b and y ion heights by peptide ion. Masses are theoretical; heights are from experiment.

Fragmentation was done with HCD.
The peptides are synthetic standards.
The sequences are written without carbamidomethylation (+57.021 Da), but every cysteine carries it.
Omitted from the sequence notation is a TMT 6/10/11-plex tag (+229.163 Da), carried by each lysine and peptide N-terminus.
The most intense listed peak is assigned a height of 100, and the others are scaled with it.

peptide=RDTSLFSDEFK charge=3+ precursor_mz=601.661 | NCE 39
193.639, 5 b1++;
251.153, 35 b2++;
262.176, 4 y2++;
301.677, 8 b3++;
345.193, 39 b4++;
376.276, 100 y1+;
384.210, 2 y4++;
386.271, 8 b1+;
401.735, 35 b5++;
475.269, 32 b6++;
501.298, 7 b2+;
518.785, 12 b7++;
523.344, 76 y2+;
576.298, 72 b8++;
640.820, 14 b9++;
652.387, 38 y3+;
689.378, 10 b4+;
767.414, 25 y4+;
802.462, 16 b5+;
854.446, 30 y5+;
949.530, 4 b6+;
1001.514, 7 y6+;
1036.562, 1 b7+;
1151.589, 8 b8+;
1280.632, 2 b9+

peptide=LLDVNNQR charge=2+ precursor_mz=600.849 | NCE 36
175.119, 47 y1+;
303.178, 6 y2+;
343.254, 39 b1+;
417.220, 4 y3+;
456.338, 20 b2+;
531.263, 6 y4+;
571.365, 100 b3+;
630.332, 85 y5+;
670.434, 26 b4+;
745.359, 19 y6+;
784.477, 26 b5+;
858.443, 34 y7+;
898.520, 15 b6+

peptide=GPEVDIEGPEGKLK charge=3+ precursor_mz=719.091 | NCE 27
287.192, 19 b1+;
376.276, 22 y1+;
423.812, 2 y3++;
452.323, 53 y4++;
489.360, 9 y2+;
513.287, 17 b3+;
565.371, 31 y6++;
593.882, 100 y7++;
658.403, 13 y8++;
714.945, 98 y9++;
727.382, 57 b5+;
772.458, 10 y10++;
821.993, 12 y11++;
833.956, 11 b12++;
840.466, 9 b6+;
890.498, 11 b13++;
903.639, 5 y4+;
935.040, 12 y13++;
969.509, 20 b7+;
1026.531, 6 b8+;
1186.756, 3 y7+;
1252.626, 5 b10+

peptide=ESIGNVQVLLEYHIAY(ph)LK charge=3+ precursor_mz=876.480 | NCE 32
359.213, 12 b1+;
376.276, 63 y1+;
489.360, 22 y2+;
527.288, 50 y6++;
608.820, 20 y7++;
730.393, 36 b5+;
732.389, 19 y3+;
803.427, 100 y4+;
829.462, 15 b6+;
856.464, 63 b13++;
913.006, 31 b14++;
916.511, 51 y5+;
948.525, 18 b15++;
957.520, 38 b7+;
1053.570, 23 y6+;
1056.589, 30 b8+;
1169.673, 22 b9+;
1216.633, 17 y7+;
1282.757, 13 b10+;
1411.799, 16 b11+;
1574.863, 20 b12+